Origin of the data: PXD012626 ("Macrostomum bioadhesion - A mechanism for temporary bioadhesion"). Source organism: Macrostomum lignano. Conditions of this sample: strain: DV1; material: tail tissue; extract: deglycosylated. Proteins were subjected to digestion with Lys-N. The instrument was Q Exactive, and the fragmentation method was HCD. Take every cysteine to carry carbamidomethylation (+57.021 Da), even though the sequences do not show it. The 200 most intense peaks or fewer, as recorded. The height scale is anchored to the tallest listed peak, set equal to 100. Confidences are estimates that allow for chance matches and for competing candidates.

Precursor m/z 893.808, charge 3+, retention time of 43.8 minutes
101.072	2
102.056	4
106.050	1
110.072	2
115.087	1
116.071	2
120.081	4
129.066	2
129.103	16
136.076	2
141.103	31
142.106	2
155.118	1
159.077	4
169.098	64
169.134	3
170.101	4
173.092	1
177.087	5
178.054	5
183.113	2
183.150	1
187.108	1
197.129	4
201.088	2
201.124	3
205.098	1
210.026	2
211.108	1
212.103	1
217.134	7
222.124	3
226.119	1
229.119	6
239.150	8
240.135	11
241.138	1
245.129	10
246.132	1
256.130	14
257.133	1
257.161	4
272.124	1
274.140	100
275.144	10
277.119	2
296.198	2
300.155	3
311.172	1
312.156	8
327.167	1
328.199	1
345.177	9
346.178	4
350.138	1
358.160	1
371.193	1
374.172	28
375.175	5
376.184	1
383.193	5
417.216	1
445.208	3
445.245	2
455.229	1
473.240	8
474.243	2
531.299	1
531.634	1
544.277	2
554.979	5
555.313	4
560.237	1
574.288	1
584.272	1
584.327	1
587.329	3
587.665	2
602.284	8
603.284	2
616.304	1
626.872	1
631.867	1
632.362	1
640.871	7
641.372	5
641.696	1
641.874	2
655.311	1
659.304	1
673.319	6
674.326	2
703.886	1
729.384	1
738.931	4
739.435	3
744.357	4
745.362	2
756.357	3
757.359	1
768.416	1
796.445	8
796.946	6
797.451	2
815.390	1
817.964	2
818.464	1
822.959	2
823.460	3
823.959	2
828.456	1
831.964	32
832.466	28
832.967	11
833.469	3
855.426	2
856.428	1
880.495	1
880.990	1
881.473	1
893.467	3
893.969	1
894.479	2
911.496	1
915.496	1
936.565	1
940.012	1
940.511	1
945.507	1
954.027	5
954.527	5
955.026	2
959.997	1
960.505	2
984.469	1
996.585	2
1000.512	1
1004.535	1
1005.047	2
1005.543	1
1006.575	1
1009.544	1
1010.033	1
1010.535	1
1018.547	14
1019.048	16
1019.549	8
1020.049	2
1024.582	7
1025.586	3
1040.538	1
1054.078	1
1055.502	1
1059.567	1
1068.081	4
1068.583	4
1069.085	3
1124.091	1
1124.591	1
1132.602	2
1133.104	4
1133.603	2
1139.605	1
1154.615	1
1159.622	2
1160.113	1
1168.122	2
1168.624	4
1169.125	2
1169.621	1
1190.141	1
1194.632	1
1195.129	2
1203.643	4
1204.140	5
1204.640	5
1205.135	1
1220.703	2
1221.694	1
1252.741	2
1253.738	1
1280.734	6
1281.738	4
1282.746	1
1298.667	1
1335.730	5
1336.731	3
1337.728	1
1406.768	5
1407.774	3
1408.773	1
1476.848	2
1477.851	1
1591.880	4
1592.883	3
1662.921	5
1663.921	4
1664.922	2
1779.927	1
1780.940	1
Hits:
1) KQPVVIRDSGSLPVDAPFEVEAAPAS [99%]
PTMs: none | Formula: C119H191N31O39 | Monoisotopic mass: 2678.3915 Da | Intensity explained: 76% | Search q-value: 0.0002 | Observed mass: 2678.402 Da | Residues the ladder does not order: K1-Q2, P3-D8, S9-S11, P13-V14
Peaks accounted for:
imm Q: 101.07
imm E: 102.06
y1: 106.05
imm F: 120.08
y2-H2O: 159.08
b3-NH3++: 169.10
internal-PV-CO: 169.13
internal-EA-CO: 173.09
y2: 177.09
internal-SL-H2O: 183.11
internal-PV: 197.13
internal-EA: 201.09
internal-SL: 201.12
internal-EV-H2O: 211.11
internal-PF-CO: 217.13
internal-QP: 226.12
internal-EV: 229.12
b2-H2O: 239.15
b2-NH3: 240.14
b2-NH3 isotope: 241.14
internal-PF: 245.13
internal-PF isotope: 246.13
y3-H2O: 256.13
y3-H2O isotope: 257.13
b2: 257.16
internal-EAA: 272.12
y3: 274.14
y3 isotope: 275.14
internal-FE: 277.12
internal-PVV: 296.20
internal-VEA: 300.16
internal-AAPA: 311.17
internal-PVD: 312.16
y4-H2O: 327.17
y4: 345.18
y4 isotope: 346.18
internal-EVE: 358.16
internal-VEAA: 371.19
internal-PFE: 374.17
internal-PFE isotope: 375.18
internal-PVDA: 383.19
internal-APFE: 445.21
internal-PFEV: 473.24
internal-PFEV isotope: 474.24
b11++: 584.33
internal-PFEVE: 602.28
internal-PFEVE isotope: 603.28
b12-H2O++: 631.87
b12-H2O++ isotope: 632.36
b12++: 640.87
b12++ isotope: 641.37
b12++ 2nd isotope: 641.87
internal-PFEVEA: 673.32
internal-PFEVEA isotope: 674.33
b14++: 738.93
b14++ isotope: 739.44
b15++: 796.45
b15++ isotope: 796.95
b15++ 2nd isotope: 797.45
b16-H2O++: 822.96
b16-H2O++ isotope: 823.46
b16-H2O++ 2nd isotope: 823.96
b16++: 831.96
b16++ isotope: 832.47
b16++ 2nd isotope: 832.97
b16++ 3rd isotope: 833.47
b17++: 880.50
b17++ isotope: 880.99
b8: 936.57
b18-NH3++: 945.51
b18++: 954.03
b18++ isotope: 954.53
b18++ 2nd isotope: 955.03
b9-NH3: 1006.58
b19-H2O++: 1009.54
b19-NH3++: 1010.03
b19-NH3++ isotope: 1010.54
b19++: 1018.55
b19++ isotope: 1019.05
b19++ 2nd isotope: 1019.55
b19++ 3rd isotope: 1020.05
b20-NH3++: 1059.57
b20++: 1068.08
b20++ isotope: 1068.58
b20++ 2nd isotope: 1069.09
b21-NH3++: 1124.09
b21-NH3++ isotope: 1124.59
b21++: 1132.60
b21++ isotope: 1133.10
b21++ 2nd isotope: 1133.60
b22++: 1168.12
b22++ isotope: 1168.62
b22++ 2nd isotope: 1169.13
b22++ 3rd isotope: 1169.62
b23-H2O++: 1194.63
b23-H2O++ isotope: 1195.13
b23++: 1203.64
b23++ isotope: 1204.14
b23++ 2nd isotope: 1204.64
b23++ 3rd isotope: 1205.14
a12: 1252.74
a12 isotope: 1253.74
b12: 1280.73
b12 isotope: 1281.74
b12 2nd isotope: 1282.75
b14: 1476.85
b14 isotope: 1477.85
b15: 1591.88
b15 isotope: 1592.88
b16: 1662.92
b16 isotope: 1663.92
b16 2nd isotope: 1664.92